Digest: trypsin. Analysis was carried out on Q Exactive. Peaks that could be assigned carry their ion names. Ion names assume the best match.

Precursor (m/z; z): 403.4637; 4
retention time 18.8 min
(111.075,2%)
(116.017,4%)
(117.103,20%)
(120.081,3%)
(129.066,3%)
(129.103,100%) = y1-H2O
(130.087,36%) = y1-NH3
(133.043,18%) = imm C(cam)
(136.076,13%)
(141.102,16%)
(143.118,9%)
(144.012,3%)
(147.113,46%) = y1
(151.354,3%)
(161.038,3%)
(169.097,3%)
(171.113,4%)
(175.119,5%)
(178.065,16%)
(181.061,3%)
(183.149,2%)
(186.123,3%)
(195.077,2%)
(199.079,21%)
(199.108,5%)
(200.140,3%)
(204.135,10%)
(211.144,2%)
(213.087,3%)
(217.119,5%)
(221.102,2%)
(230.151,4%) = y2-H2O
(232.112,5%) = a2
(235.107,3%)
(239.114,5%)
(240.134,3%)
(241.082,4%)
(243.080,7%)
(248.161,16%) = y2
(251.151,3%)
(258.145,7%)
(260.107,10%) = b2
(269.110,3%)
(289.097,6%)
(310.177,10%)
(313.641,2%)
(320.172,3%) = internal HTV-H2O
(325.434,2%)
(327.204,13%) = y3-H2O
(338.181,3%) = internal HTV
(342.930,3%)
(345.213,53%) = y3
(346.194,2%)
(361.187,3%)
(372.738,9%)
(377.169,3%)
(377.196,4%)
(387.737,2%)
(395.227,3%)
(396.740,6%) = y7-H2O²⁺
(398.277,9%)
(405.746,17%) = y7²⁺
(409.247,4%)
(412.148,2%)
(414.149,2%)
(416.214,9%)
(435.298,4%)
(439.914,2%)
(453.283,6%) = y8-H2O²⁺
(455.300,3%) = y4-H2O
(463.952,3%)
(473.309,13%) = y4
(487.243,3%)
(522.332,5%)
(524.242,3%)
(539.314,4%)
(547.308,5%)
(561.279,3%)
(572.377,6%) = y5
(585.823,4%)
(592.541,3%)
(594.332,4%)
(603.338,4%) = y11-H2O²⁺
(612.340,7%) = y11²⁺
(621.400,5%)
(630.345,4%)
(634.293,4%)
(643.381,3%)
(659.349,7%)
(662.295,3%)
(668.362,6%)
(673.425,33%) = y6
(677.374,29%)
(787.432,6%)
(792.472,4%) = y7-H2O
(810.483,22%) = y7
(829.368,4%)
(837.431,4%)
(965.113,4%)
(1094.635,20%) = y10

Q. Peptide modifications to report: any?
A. The answer is yes: carbamidomethylation on C2.

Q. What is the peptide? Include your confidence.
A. VC(cam)QEGNLHTVKPTK
Match probability: 0.99

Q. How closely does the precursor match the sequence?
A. Calculated m/z 403.4634 implies an error of +0.7 ppm.